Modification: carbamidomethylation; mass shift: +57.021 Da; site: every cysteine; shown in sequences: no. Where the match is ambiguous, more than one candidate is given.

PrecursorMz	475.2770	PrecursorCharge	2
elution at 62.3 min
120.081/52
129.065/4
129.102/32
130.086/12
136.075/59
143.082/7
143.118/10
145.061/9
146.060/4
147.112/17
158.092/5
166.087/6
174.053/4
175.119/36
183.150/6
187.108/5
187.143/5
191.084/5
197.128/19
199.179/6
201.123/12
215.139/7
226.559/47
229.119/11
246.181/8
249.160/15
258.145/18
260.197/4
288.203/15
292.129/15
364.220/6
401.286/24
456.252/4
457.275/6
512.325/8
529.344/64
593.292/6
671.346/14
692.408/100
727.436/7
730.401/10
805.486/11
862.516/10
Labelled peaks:
| m/z | ion |
|---|---|
| 175.12 | y1 |
| 288.20 | y2 |
| 401.29 | y3 |
| 529.34 | y4 |
| 692.41 | y5 |
| 805.49 | y6 |
| 862.52 | y7 |
| 145.06 | b2 |
| 258.15 | b3 |
| 158.09 | y1-NH3 |
| 292.13 | int. YQ |
| 136.08 | Imm-Y |
Putative IDs:
#1 SGLYQILR (very high)
Modified residues: none
Formula: C43H72N12O12
Bonds covered: 7 of 7
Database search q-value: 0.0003
From protein: ABC transporter substrate-binding protein (CBS1_05560, A0ABX5QRY7)
Protein positions: 266-273
Protein's organism: Fervidobacterium changbaicum
Measured neutral mass: 948.539 Da
Peptide ends: one end was not made by the enzyme
Residues the ladder does not order: none

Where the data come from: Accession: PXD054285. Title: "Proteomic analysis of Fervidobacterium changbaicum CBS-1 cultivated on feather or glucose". Sample origin: Fervidobacterium changbaicum. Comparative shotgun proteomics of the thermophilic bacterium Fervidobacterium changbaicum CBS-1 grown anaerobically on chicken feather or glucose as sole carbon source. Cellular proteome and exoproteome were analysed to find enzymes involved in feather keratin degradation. Sample details: strain: CBS-1; genome: CP026721. For digestion, trypsin was used. Spectra from Orbitrap Exploris 480.